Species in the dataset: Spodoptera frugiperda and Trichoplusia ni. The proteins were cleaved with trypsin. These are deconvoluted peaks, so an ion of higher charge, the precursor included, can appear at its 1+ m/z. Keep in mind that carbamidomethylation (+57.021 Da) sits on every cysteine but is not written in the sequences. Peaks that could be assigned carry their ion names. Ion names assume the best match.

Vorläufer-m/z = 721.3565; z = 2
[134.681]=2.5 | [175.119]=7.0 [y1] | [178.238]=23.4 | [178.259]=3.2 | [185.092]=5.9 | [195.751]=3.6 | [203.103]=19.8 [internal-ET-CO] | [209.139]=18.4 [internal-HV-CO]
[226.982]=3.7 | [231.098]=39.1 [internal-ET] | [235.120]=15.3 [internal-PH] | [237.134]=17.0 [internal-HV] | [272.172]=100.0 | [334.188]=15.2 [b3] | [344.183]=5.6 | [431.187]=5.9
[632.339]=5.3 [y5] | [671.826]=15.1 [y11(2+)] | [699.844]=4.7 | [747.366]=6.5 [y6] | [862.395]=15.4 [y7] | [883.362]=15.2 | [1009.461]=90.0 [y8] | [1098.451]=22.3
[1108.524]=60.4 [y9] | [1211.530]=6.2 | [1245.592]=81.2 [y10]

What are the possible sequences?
{"VPHVFDDETVQR": "99%"}

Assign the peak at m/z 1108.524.
m/z: 1108.524 | Ion: y9 | Description: the last 9 residues (VFDDETVQR), charge 1+

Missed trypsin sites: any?
No.

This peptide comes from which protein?
Unconventional myosin-IXa isoform X1 (LOC118274396, A0A9R0DC63, Spodoptera frugiperda), residues 864 to 875; number of other genes with the same peptide: 2.